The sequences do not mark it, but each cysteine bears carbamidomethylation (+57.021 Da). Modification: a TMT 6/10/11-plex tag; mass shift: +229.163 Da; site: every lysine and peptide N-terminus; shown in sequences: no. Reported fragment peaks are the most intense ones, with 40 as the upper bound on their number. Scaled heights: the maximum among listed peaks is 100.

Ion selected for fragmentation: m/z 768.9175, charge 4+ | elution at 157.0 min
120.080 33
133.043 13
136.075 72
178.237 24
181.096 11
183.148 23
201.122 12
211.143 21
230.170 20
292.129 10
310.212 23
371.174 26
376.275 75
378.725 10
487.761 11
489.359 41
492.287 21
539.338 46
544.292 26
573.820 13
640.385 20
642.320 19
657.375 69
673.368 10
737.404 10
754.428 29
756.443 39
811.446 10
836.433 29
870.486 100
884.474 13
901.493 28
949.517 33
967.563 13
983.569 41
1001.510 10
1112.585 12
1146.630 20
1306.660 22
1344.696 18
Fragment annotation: y1+ +K 376.275, y2+ +Y 539.338, y3+ +T 640.385, y4+ +N 754.428, y5+ +F 901.493, y10+ 1344.696, b3+ +GQE 544.292, b4+ +L 657.375, b5+ +V 756.443, b6+ +N 870.486, b7+ +I 983.569, b8+ +Y 1146.630, b9+ +C 1306.660, y4-NH3+ 737.404, y5-NH3+ 884.474, int PI-CO 183.148, int IS 201.122, int PI 211.143, int PIV 310.212, int CPI 371.174, immonium F 120.080, immonium C(cam) 133.043, immonium Y 136.075, intact tag 230.170
Top hit: GQELVNIYCPIVISDAGLFNTYK - 99%
Formula: C135[13C]8H224N30[15N]2O40S
Theoretical neutral mass: 3071.6407 Da
Precursor error: +0.1 ppm
Matched intensity: 74%
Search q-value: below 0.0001
Residues the ladder does not order: G1-E3, P10-I13, S14-L18

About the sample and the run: Sample source (organism): Felis catus. Experimental condition: material: kidney cortex. Cleavage enzyme: trypsin. The mass spectrometer was Orbitrap Fusion Lumos.